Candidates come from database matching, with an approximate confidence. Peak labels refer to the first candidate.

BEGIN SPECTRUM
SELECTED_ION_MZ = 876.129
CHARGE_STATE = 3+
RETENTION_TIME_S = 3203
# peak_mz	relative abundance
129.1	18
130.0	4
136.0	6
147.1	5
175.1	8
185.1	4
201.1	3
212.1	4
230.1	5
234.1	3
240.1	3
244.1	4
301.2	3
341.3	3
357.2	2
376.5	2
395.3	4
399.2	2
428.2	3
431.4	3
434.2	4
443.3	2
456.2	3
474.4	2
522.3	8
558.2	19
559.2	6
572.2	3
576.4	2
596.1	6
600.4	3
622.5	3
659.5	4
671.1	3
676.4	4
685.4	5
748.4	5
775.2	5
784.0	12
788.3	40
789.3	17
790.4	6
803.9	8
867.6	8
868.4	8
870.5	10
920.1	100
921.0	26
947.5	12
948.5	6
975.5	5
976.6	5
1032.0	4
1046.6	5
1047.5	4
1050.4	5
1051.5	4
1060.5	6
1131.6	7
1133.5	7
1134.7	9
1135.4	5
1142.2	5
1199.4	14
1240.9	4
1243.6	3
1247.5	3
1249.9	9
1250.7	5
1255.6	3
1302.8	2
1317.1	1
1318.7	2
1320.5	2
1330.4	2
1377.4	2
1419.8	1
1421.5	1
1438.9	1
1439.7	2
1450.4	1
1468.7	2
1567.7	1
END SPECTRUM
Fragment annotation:
- 175.1: y1+ +R
- 522.3: y4+ +PYS
- 947.5: y9+
- 1060.5: y10+ +I
- 1131.6: y11+ +A
- 920.1: y17++
- 1199.4: y21++
- 1249.9: y22++ +T
- 230.1: b2+ +KT
- 788.3: b6+
- 443.3: b7++ +P
- 748.4: b12++
- 784.0: b13++ +A
- 244.1: y2-H2O+
- 558.2: y11-NH3++
- 212.1: b2-H2O+
- 870.5: parent-H2O+++
- 136.0: imm Y
- 948.5: y9+ isotope
Interpretation: KTQWEDPRLQNVAITGPAVPYSR
Match confidence: confident, 99%
Modifications: none | Elemental formula: C117H184N34O35 | Bonds covered: 9 of 22 | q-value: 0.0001 | Source protein: E3 ubiquitin-protein ligase NEDD4 (Nedd4, P46935) | Taxon: Mus musculus | Precursor neutral mass: 2625.365 Da

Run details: Proteins were proteolysed with trypsin. Fragment spectra were generated by HCD and measured on Orbitrap Fusion. Expect fragment mass errors of up to 0.5 m/z.